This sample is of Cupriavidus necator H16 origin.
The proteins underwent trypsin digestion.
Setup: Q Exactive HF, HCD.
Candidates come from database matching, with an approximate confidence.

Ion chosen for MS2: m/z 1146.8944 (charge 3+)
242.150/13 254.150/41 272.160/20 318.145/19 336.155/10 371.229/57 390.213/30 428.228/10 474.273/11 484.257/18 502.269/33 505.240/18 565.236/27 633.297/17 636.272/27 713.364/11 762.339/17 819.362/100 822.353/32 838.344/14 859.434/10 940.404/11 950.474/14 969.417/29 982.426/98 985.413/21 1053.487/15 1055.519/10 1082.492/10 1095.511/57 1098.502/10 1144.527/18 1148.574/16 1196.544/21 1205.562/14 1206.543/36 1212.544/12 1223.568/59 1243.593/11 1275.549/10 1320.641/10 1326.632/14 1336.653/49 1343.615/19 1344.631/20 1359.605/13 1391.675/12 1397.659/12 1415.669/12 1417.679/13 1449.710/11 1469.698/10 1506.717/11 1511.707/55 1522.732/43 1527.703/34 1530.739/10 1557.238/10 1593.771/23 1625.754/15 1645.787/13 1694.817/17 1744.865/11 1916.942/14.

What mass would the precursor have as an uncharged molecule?
Neutral mass: 3437.661 Da; formula: (m/z − 1.00728) × 3.

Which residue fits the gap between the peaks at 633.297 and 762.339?
Measured gap 129.042 versus residue mass 129.043: a match to glutamate (E).

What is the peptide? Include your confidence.
GTIVMPNPASSGTGFLDVTAWLQLYGEQDGWK (confidence 0.99)

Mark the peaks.
242.15 = internal LQ; 254.15 = b3-H2O; 272.16 = b3; 371.23 = b4; 390.21 = y3; 428.23 = internal WLQ; 474.27 = a5; 484.26 = b5-H2O; 502.27 = b5; 505.24 = y4; 633.30 = y5; 713.36 = b7; 762.34 = y6; 819.36 = y7; 950.47 = b10-H2O; 982.43 = y8; 1055.52 = b11; 1095.51 = y9; 1205.56 = y10-H2O; 1206.54 = y10-NH3; 1223.57 = y10; 1336.65 = y11; 1417.68 = b15; 1522.73 = y12; 1593.77 = y13; 1645.79 = b17; 1694.82 = y14; 1744.87 = b18; 1916.94 = b20